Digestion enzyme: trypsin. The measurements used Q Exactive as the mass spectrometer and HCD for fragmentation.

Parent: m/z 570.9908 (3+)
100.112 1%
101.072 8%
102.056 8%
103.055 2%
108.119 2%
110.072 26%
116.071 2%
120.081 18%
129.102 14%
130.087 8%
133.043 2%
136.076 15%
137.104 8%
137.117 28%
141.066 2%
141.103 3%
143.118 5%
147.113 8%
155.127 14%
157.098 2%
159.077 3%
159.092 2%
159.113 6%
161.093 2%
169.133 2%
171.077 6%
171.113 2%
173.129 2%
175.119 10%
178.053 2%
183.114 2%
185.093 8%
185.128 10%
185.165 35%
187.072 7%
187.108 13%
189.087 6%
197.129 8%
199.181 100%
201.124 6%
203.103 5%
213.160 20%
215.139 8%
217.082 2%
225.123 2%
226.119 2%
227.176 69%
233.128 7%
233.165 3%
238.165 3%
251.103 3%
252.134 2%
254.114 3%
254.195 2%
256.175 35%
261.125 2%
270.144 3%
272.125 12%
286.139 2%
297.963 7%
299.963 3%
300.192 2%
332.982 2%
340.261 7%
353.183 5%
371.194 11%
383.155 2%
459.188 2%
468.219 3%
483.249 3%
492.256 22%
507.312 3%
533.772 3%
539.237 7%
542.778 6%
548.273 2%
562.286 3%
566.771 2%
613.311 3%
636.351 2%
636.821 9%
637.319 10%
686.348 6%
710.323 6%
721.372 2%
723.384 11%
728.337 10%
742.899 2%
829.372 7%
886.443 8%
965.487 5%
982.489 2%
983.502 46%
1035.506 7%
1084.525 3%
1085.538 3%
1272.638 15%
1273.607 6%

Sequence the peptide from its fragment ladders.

Precursor: m/z 570.9908; charge: 3+; neutral mass: 1709.951 Da.

From the C-terminus, the y series, with water plus one proton (19.018) as its origin:
y1 155.127: +136.109 = K(+8.01)
y2 256.175: +101.048 = T
y? 507.312: +251.137 = an open gap
y? 636.351: +129.039 = E
y? 723.384: +87.033 = S
y? 886.443: +163.059 = Y
y? 983.502: +97.059 = P
y? 1272.638: +289.136 = an open gap
Last y ion to whole peptide (MH+): 438.32 = an open gap

b ions, from the N-terminus, starting at a proton (1.007):
b2 227.176: +226.169 = a mass that would fit L/I + L/I
b3 340.261: +113.085 = L/I

Across the two ladders, b 340.261 to the complement of y 1272.638: 99.07 = V

Together the steps give [gap 226.169]LV[gap 289.136]PYSE[gap 251.137]TK(+8), with each open stretch written as its mass. Leu and Ile weigh the same, so both are written L.

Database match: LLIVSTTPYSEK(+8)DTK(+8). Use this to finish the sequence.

226.169: LL, 226.168 by calculation
289.136: STT, 289.127 by calculation
251.137: K(+8)D, 251.136 by calculation
Peptide mass: 1709.942 Da (calculated).

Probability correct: 99%
Peak identities: {"102.06": "imm(E)", "136.08": "imm(Y)", "137.12": "y1-H2O", "155.13": "y1", "159.11": "int(VS-CO)", "161.09": "int(ST-CO)", "171.08": "int(ST-H2O)", "185.09": "int(TT-H2O)", "185.17": "int(IV-CO)", "187.11": "int(VS)", "189.09": "int(ST)", "199.18": "a2", "203.10": "int(TT)", "213.16": "int(IV)", "217.08": "int(SE)", "227.18": "b2", "233.13": "int(PY-CO)", "238.17": "y2-H2O", "251.10": "int(YS)", "256.18": "y2", "261.13": "int(PY)", "300.19": "int(IVS)", "340.26": "b3", "468.22": "int(SEK(+8)D)", "483.25": "y8-H2O 2+", "492.26": "y8 2+", "507.31": "y4", "533.77": "y9-H2O 2+", "542.78": "y9 2+", "613.31": "int(PYSEK(+8))", "636.35": "y5", "636.82": "y11 2+", "637.32": "y11 2+ isotope", "686.35": "y12 2+", "723.38": "y6", "728.34": "int(PYSEK(+8)D)", "742.90": "y13 2+", "886.44": "y7", "965.49": "y8-H2O", "983.50": "y8", "1272.64": "y11"}